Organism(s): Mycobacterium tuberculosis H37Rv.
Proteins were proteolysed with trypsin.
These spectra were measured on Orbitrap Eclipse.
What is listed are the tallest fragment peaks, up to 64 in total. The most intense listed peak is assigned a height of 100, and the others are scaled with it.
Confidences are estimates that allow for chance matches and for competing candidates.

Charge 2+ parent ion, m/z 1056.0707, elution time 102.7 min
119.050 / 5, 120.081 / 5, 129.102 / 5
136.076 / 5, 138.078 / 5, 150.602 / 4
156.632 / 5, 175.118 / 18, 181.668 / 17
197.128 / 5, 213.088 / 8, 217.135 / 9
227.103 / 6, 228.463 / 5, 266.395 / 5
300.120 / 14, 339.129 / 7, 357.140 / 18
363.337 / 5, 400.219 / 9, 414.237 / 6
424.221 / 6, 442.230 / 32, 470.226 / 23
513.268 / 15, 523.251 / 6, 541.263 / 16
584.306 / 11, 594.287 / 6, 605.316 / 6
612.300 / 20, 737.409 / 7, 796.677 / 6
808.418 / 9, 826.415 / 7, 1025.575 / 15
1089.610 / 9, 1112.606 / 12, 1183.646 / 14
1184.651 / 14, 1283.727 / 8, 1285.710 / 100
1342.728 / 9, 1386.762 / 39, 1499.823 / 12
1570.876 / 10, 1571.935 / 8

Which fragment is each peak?
175.12: y1; 605.32: y5; 1089.61: y10; 1285.71: y12; 1386.76: y13; 1499.82: y14; 1570.88: y15; 213.09: b2; 300.12: b3; 357.14: b4; 470.23: b5; 541.26: b6; 612.30: b7; 826.42: b9; 339.13: b4-H2O; 523.25: b6-H2O; 594.29: b7-H2O; 808.42: b9-H2O; 442.23: a5; 513.27: a6; 584.31: a7; 197.13: internal-PV

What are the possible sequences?
PDSGIAALTPVTGLNVTLTDR 0.99